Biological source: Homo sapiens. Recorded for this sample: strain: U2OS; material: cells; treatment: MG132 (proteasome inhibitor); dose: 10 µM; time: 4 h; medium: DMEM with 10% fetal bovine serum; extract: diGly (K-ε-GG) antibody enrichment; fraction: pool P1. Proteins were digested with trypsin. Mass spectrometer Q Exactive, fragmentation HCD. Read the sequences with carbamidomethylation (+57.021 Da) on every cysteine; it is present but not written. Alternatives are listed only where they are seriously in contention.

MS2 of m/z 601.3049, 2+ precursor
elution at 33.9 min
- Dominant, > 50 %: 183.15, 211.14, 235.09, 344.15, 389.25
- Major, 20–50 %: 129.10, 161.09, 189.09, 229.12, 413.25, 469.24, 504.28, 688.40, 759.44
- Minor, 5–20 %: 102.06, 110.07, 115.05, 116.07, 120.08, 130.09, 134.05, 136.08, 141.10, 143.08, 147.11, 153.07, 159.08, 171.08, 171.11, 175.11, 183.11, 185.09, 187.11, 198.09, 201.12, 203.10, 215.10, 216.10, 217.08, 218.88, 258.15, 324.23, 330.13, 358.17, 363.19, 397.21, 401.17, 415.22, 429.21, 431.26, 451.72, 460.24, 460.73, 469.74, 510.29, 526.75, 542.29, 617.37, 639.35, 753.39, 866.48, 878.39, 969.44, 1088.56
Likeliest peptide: LPLGEK[+114.0429]NTTD (near certain)
Modifications: a diglycine remnant of ubiquitin on K6
Elemental formula: C50H84N14O20
Precursor error: -2.8 ppm
Explained intensity: 34%
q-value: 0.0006
Protein: 3'-5' RNA helicase YTHDC2 (YTHDC2, Q9H6S0)
Stretches of unproven order: L1-P2, G4-E5, K6-N7
Peak assignments: immonium E = 102.06, y1 = 134.05, a2 = 183.15, b2 = 211.14, y2-18 = 217.08, y2 = 235.09, b3 = 324.23, internal PLGE = 397.21, internal GEK[+114.0429] = 429.21, b5 = 510.29, internal LGEK[+114.0429] = 542.29, internal PLGEK[+114.0429] = 639.35, internal PLGEK[+114.0429]N = 753.39, b7 = 866.48, y7 = 878.39